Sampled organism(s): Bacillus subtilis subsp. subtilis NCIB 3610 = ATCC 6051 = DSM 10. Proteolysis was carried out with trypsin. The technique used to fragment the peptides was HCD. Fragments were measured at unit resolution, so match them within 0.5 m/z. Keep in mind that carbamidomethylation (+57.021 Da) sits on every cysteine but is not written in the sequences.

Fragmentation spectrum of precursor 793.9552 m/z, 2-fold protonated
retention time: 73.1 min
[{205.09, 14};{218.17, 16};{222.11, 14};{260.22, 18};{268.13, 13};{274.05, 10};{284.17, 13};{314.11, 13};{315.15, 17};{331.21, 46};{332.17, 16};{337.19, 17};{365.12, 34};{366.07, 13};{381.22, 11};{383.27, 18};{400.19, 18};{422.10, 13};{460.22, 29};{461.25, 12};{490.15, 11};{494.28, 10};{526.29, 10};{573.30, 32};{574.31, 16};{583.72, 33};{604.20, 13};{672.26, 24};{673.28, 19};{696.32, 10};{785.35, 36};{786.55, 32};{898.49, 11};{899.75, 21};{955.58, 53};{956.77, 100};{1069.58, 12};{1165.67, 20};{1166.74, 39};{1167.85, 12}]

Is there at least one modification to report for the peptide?
No modification to report.

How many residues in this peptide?
Its length is 15 residues.

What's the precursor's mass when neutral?
The calculation (m/z − 1.00728) × 2 returns 1585.896 Da.

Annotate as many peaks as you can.
260.22 [y(2)], 331.21 [y(3)], 460.22 [y(4)], 573.30 [y(5)], 898.49 [y(8)], 955.58 [y(9)], 1165.67 [y(11)], 583.72 [y(11)^2], 205.09 [b(2)], 365.12 [b(3)], 422.10 [b(4)], 314.11 [y(3)-NH3], 337.19 [a(3)], 604.20 [a(6)], 672.26 [y(6) or b(7)-NH3], 461.25 [y(4) iso1], 574.31 [y(5) iso1]

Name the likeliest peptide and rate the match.
FGCGPIGLLVIEALK
Estimated confidence: 99%